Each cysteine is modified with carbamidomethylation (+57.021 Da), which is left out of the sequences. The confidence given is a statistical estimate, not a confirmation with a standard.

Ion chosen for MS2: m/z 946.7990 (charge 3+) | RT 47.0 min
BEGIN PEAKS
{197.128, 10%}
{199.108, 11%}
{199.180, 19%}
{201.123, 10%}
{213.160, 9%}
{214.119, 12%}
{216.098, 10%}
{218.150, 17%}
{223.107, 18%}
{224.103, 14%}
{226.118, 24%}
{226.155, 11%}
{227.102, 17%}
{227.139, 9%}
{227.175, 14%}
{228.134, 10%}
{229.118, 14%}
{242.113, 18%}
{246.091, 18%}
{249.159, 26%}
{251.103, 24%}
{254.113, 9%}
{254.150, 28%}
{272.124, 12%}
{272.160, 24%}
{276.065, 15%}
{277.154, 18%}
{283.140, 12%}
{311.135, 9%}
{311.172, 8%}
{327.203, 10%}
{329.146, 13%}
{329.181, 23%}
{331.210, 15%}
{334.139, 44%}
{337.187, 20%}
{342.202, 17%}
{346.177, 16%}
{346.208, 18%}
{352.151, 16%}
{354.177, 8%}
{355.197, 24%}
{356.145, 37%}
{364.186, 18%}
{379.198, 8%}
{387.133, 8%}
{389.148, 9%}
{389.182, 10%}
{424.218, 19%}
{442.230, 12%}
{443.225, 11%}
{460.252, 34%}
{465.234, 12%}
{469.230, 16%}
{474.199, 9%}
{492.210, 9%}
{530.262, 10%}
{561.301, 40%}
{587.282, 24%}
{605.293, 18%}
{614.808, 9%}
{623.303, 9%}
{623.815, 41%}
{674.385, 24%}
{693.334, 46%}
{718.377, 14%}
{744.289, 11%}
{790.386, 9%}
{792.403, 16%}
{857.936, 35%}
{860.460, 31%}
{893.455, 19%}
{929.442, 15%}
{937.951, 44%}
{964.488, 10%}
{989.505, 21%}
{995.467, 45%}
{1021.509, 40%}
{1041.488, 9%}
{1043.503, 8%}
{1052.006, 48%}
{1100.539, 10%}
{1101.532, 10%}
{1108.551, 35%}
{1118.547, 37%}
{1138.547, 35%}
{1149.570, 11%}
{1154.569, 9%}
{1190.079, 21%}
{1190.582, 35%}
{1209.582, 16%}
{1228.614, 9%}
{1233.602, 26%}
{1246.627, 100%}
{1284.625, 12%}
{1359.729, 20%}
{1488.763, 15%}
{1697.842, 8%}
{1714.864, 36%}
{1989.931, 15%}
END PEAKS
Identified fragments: 199.11 [PE-CO internal], 199.18 [LI-CO internal], 201.12 [y_2-NH3], 216.10 [TN internal], 218.15 [y_2], 223.11 [SY-CO internal], 227.10 [PE internal], 227.18 [LI internal], 229.12 [ID internal], 249.16 [YL-CO internal], 251.10 [SY internal], 254.15 [b_3-H2O], 272.16 [b_3], 276.07 [DC internal], 277.15 [YL internal], 329.18 [y_3-NH3], 334.14 [TSY-H2O internal], 342.20 [LID internal], 346.18 [SYL-H2O internal], 346.21 [y_3], 352.15 [TSY internal], 355.20 [b_4-H2O], 356.15 [PEE internal], 364.19 [SYL internal], 387.13 [CPE internal], 389.15 [IDC internal], 442.23 [b_5-H2O], 443.23 [y_4-NH3], 460.25 [y_4], 465.23 [TSYL internal], 469.23 [PEEL internal], 530.26 [EWLT internal], 561.30 [y_5], 605.29 [b_6-H2O], 623.30 [b_6], 674.39 [y_6], 718.38 [b_7-H2O], 857.94 [y_14^2], 860.46 [y_7], 929.44 [y_15-NH3^2], 937.95 [y_15^2], 964.49 [b_9], 989.51 [y_8], 995.47 [y_16^2], 1043.50 [y_17-NH3^2], 1052.01 [y_17^2], 1100.54 [y_9-H2O], 1101.53 [y_9-NH3], 1108.55 [y_18^2], 1118.55 [y_9], 1190.08 [b_20^2], 1190.58 [b_20^2 M+1], 1233.60 [y_20^2], 1246.63 [y_10], 1359.73 [y_11], 1488.76 [y_12], 1697.84 [y_14-NH3], 1714.86 [y_14], 1989.93 [y_16]
Proposed peptide: LGTTSYLIDCPEELKEEWLTNQAK
Probability: 99%
Close rivals: none
Modifications: only the fixed ones | Molecular formula: C125H196N30O43S | Theoretical neutral mass: 2837.3793 Da | Error: -1.5 ppm | Intensity explained: 68% | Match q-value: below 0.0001 | From protein: 4-hydroxy-3-methylbut-2-enyl diphosphate reductase (ispH, B6ENC7) | Protein positions: 238-261 | Precursor neutral mass: 2837.375 Da | Order not fixed by the main ion series: L1-T3, S5-Y6, P11-E12, A23-K24

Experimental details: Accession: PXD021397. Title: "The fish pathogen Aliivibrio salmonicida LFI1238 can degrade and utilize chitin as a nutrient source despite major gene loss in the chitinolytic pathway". The sample analysed here came from Aliivibrio salmonicida LFI1238. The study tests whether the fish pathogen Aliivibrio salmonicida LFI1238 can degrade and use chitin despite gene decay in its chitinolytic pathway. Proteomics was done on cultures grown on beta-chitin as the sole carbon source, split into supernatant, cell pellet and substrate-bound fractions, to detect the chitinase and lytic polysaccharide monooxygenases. Experimental condition: strain: LFI1238; medium: minimal medium with 1% beta-chitin as sole carbon source; time: mid-exponential phase. The proteins underwent trypsin digestion. The fragmentation method was HCD, and the measurements were made on Q Exactive.